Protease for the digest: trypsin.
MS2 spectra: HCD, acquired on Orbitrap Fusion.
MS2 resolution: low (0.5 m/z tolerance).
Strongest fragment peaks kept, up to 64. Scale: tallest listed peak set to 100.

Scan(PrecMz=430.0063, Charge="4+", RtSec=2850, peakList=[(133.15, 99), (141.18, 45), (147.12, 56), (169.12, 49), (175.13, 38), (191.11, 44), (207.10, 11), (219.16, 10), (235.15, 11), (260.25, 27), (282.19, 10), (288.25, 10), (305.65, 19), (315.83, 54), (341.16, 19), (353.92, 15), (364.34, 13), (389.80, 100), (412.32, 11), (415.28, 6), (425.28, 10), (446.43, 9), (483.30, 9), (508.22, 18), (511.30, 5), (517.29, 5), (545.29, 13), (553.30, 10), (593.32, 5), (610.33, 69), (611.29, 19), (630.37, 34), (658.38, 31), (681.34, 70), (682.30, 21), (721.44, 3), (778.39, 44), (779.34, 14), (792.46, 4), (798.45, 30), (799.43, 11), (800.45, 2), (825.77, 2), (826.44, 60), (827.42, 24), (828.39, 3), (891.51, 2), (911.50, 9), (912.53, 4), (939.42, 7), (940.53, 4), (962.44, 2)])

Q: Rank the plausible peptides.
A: FALRGIPALPAGGAHIR (99%)

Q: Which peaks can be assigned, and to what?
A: 389.80: y8 2+ | 681.34: y7 | 610.33: y6 | 826.44: b8 | 778.39: y8 | 191.11: a2 | 175.13: y1 | 630.37: a6 | 658.38: b6 | 260.25: y8 3+ | 827.42: b8 isotope | 682.30: y7 isotope | 341.16: y7 2+ | 305.65: y6 2+ | 353.92: y11 3+ | 779.34: y8 isotope | 545.29: b5 | 425.28: y3 | 219.16: b2 | 553.30: y5 | 288.25: y2 | 446.43: y9 2+ | 939.42: b9 | 593.32: y6-NH3 | 517.29: a5 | 940.53: b9 isotope | 962.44: y10 | 891.51: y9

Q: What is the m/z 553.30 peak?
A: Assignment for m/z 553.30: y5, i.e. the last 5 residues (GAHIR), charge 1+.